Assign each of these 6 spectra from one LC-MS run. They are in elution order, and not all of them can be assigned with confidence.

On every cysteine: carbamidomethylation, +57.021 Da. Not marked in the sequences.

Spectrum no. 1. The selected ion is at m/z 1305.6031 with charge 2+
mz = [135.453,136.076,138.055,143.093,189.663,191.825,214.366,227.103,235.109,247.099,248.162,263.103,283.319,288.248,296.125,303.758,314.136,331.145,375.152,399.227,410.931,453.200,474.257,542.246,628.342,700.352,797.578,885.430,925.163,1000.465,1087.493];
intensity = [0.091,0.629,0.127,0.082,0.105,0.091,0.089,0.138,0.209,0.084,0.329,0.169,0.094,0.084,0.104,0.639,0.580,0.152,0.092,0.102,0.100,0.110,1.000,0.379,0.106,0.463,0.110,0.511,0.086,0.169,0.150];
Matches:
1) DFYPTDIDIEWKSN(deam)GQPEPETK (prob. 0.85)
Monoisotopic mass: 2609.1809 Da
Explained peaks:
248.162: y2
474.257: y4
700.352: y6
885.430: y8
1000.465: y9
1087.493: y10
263.103: b2
235.109: a2
227.103: int. PE
296.125: int. PTD-H2O
314.136: int. PTD
453.200: int. PEPE
542.246: int. PTDID
136.076: Y immonium

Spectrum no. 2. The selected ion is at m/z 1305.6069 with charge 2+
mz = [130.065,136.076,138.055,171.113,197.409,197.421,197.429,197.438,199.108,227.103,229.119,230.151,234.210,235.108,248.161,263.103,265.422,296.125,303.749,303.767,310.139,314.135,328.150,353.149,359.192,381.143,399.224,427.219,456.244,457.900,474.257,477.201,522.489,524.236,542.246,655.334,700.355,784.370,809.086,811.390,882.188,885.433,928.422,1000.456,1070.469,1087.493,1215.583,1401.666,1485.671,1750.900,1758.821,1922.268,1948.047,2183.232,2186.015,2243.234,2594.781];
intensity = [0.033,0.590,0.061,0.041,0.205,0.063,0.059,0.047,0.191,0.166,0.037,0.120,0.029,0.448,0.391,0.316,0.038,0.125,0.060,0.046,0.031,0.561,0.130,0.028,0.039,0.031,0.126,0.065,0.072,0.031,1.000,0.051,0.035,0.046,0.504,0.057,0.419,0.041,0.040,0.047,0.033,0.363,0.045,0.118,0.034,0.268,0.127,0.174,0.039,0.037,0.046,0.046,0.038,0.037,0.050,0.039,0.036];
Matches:
1) DFYPTDIDIEWKSN(deam)GQPEPETK (prob. 0.90)
Monoisotopic mass: 2609.1809 Da
Explained peaks:
248.161: y2
474.257: y4
700.355: y6
885.433: y8
1000.456: y9
1087.493: y10
1215.583: y11
1401.666: y12
1758.821: y15
263.103: b2
230.151: y2-H2O
359.192: y3-H2O
456.244: y4-H2O
811.390: y7-NH3
1070.469: y10-NH3
235.108: a2
171.113: int. PT-CO
199.108: int. PT
227.103: int. PE
229.119: int. DI
296.125: int. PTD-H2O
310.139: int. PET-H2O
314.135: int. PTD
328.150: int. PET
427.219: int. PTDI
477.201: int. YPTD
542.246: int. PTDID
655.334: int. PTDIDI
136.076: Y immonium

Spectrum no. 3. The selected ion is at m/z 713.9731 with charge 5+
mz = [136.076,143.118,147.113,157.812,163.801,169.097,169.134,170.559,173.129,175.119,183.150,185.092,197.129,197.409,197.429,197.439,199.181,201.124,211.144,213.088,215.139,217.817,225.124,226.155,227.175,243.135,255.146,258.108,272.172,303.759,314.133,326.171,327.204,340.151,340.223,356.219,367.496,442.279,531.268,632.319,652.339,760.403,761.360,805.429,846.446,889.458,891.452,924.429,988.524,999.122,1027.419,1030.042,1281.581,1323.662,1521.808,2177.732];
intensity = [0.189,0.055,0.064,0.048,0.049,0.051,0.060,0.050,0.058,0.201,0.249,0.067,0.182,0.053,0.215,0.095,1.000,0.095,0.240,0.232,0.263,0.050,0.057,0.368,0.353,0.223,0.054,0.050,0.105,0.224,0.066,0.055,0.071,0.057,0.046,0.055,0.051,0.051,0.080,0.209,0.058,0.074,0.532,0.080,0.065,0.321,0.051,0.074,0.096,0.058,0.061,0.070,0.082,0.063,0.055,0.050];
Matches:
1) LLELDPLPKEDEDPDTPKPVSFTVKETVCPR at M+1 (prob. 0.90)
Monoisotopic mass: 3563.8069 Da
Explained peaks:
175.119: y1
272.172: y2
531.268: y4
632.319: y5
761.360: y6
889.458: y7
988.524: y8
1323.662: y11
760.403: y13 2+
227.175: b2
356.219: b3
255.146: y2-NH3
199.181: a2
169.134: int. PV-CO
173.129: int. TV-CO
183.150: int. PL-CO
185.092: int. DP-CO
197.129: int. PV
201.124: int. TV
211.144: int. PL
213.088: int. DP
215.139: int. LE-CO
225.124: int. LE-H2O
226.155: int. PK
243.135: int. LE
314.133: int. PDT
326.171: int. LDP
327.204: int. TPK

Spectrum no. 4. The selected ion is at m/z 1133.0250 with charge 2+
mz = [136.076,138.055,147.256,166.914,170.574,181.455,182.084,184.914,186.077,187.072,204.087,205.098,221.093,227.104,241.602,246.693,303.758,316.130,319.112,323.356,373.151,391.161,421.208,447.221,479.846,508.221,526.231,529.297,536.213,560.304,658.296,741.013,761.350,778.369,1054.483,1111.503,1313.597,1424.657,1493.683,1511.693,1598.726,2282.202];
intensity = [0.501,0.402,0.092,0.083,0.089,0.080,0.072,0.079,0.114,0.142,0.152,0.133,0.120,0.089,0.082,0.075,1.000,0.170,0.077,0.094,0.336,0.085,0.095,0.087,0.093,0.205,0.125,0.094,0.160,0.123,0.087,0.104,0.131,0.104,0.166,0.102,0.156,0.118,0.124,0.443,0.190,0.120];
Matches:
1) EGFGYLSPTGTTEFW(diox)LGNEK (prob. 0.40)
Explained peaks:
447.221: y4
560.304: y5
778.369: y6
1054.483: y8
1313.597: y11
1511.693: y13
1598.726: y14
187.072: b2
391.161: b4
761.350: y6-NH3
1493.683: y13-H2O
316.130: b3-H2O
373.151: b4-H2O
536.213: b5-H2O
205.098: int. GF
221.093: int. GY
421.208: int. GYLS
136.076: Y immonium

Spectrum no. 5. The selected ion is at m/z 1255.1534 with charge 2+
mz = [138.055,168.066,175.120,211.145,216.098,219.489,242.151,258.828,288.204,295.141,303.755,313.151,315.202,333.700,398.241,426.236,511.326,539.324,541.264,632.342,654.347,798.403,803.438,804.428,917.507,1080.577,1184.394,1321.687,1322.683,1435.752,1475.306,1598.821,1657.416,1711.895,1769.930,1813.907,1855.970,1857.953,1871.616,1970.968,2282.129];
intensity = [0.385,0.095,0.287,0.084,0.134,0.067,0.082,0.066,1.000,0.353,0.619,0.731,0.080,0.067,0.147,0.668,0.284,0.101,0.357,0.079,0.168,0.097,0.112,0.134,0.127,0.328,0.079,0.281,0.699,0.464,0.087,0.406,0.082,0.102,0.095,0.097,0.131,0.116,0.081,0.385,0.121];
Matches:
1) IPSQIDSGLYLGANYLTATQN(deam)LR (prob. 0.95)
Monoisotopic mass: 2508.2860 Da
Species: Equus caballus
Explained peaks:
175.120: y1
288.204: y2
632.342: y5
804.428: y7
917.507: y8
1080.577: y9
1322.683: y12
1435.752: y13
1598.821: y14
1711.895: y15
1855.970: y17
1970.968: y18
211.145: b2
426.236: b4
539.324: b5
654.347: b6
798.403: b8
2282.129: y21-NH3
398.241: a4
511.326: a5
216.098: int. SQ
242.151: int. QI
295.141: int. PSQ-H2O
313.151: int. PSQ
541.264: int. PSQID

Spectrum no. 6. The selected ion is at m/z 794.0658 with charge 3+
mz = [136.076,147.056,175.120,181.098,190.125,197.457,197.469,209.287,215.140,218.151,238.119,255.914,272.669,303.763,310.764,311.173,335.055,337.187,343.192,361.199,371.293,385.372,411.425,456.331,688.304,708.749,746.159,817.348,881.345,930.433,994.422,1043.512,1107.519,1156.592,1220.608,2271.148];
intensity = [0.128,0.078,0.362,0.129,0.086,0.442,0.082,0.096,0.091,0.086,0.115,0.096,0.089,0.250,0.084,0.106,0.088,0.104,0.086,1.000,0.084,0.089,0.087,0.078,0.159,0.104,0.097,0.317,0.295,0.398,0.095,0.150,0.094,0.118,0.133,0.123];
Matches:
1) ISQLTMMGPTVLLIEM(ox)EDWR at M+1 (prob. 0.90)
Monoisotopic mass: 2378.1684 Da
Species: Equus caballus
Explained peaks:
175.120: y1
361.199: y2
881.345: y6
994.422: y7
1107.519: y8
1220.608: y9
343.192: y2-H2O
688.304: y5-CH4SO
817.348: y6-CH4SO
930.433: y7-CH4SO
1043.512: y8-CH4SO
311.173: b3-H2O

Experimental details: Sample species: Equus caballus. Experimental condition: material: dental pulp of cheek tooth; extract: guanidine hydrochloride extract. The digestion used trypsin. Spectra from Q Exactive HF.